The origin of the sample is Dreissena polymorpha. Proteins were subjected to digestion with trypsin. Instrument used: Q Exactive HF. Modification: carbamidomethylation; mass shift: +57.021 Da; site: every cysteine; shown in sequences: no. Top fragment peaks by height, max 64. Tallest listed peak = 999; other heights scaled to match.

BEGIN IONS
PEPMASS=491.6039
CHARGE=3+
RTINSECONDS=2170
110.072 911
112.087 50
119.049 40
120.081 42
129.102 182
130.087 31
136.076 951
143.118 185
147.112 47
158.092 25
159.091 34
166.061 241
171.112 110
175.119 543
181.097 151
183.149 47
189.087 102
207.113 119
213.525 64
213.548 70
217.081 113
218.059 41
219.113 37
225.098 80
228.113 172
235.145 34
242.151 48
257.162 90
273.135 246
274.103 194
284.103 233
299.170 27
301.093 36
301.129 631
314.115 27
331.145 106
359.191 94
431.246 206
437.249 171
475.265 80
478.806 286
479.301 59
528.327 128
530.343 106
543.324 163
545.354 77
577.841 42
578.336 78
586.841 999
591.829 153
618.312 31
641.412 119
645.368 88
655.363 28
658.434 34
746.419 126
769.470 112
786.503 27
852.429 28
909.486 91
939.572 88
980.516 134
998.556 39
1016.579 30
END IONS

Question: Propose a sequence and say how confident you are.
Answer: YHSEGIQLTIRR
Match confidence: confident

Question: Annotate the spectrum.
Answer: 110.072 [imm(H)], 112.087 [imm(R-NH3)], 136.076 [imm(Y)], 143.118 [internal GI-CO], 158.092 [y1-NH3], 171.112 [internal GI], 175.119 [y1], 189.087 [internal SE-CO], 217.081 [internal SE], 225.098 [internal HS], 242.151 [internal IQ], 273.135 [a2], 274.103 [internal SEG], 299.170 [internal GIQ], 301.129 [b2], 437.249 [y11^3], 478.806 [y8^2], 528.327 [y4-NH3], 543.324 [y9^2], 545.354 [y4], 577.841 [y10-H2O^2], 578.336 [y10-NH3^2], 586.841 [y10^2], 641.412 [y5-NH3], 655.363 [y11^2], 658.434 [y5], 769.470 [y6-NH3], 786.503 [y6], 939.572 [y8-NH3]
Likely co-fragmented peptide: YCGIAYTDQVRK (3+), giving 147.112 [y1], 530.343 [y4], 645.368 [y5], 746.419 [y6], 980.516 [y8]